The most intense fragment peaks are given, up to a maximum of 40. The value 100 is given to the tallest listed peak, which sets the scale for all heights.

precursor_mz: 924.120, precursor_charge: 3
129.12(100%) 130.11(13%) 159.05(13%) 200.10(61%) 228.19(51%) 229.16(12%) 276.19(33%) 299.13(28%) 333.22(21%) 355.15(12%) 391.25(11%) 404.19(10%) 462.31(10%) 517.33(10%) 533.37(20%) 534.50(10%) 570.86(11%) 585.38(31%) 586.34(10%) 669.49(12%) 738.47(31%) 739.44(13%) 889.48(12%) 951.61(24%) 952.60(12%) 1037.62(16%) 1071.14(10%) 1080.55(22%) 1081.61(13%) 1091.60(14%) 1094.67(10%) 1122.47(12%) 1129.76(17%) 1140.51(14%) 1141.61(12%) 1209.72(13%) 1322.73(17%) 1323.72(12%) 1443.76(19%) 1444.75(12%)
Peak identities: 333.22: y2 +WK, 462.31: y3 +E, 533.37: y4 +A, 889.48: y8, 1091.60: y10 +SD, 1443.76: y14, 228.19: b2 +[Carbamidomethyl]-VA, 299.13: b3 +A, 585.38: b6 +TNA, 200.10: a2, 129.12: a1 or y1-18, 159.05: imm. W, 586.34: b6 isotope, 1444.75: y14 isotope
Suggested sequence: [Carbamidomethyl]-VAATNALC[Carbamidomethyl]DQLIGTGHSDAATIAEWK 0.40

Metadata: The material is from Exaiptasia diaphana. Conditions of this sample: material: host tissue fraction (symbionts removed). The protein sample was treated with trypsin for digestion. MS2 spectra: HCD, acquired on Orbitrap Fusion Lumos. Fragment masses are of low resolution, good to about 0.5 m/z.